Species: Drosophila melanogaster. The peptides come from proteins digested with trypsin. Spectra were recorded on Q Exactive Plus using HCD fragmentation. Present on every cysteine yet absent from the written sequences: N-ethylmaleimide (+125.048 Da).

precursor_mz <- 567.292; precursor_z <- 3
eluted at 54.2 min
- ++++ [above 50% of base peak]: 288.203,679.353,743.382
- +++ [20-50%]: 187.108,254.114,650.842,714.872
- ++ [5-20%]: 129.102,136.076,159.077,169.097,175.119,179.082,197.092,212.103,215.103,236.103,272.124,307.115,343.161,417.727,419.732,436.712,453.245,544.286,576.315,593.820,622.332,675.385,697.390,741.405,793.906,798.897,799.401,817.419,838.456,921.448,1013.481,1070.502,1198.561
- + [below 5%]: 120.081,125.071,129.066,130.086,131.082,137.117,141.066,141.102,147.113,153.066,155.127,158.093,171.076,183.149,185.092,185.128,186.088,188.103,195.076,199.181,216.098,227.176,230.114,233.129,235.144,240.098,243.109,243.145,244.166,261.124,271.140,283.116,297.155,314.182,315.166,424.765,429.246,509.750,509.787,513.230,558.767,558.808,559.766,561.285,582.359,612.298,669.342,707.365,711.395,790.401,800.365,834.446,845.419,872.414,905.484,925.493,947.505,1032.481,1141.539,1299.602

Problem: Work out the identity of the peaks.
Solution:
  175.119 y1 +R
  288.203 y2 +I
  817.419 y7
  544.286 y10++ +GGR
  593.820 y11++ +V
  622.332 y12++ +G
  650.842 y13++ +G
  679.353 y14++ +G
  714.872 y15++ +A
  743.382 y16++ +G
  793.906 y17++ +T
  215.103 b2 +(+42.01)-AT
  272.124 b3 +G
  343.161 b4 +A
  158.093 y1-NH3
  197.092 b2-H2O
  254.114 b3-H2O
  187.108 a2
  315.166 a4
  561.285 precursor-H2O+++
  129.066 int GA
  131.082 int TG-CO
  141.066 int TG-H2O
  159.077 int TG
  186.088 int GAG
  212.103 int TGA-H2O
  230.114 int TGA
  233.129 int PY-CO
  243.109 int GAGG
  261.124 int PY
  271.140 int GGGV
  136.076 Imm-Y

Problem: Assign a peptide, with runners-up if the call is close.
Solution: (+42.01)-ATGAGGGVGGRPGPYDIR
ID confidence: good, 85%
Other contenders: something else - speculative, 15%

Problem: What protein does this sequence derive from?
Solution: Glorund, isoform D (glo, A0ACD4DAT6), residues 231 to 248.

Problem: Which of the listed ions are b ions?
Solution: b2, b3 and b4.

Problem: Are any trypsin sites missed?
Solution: No, none.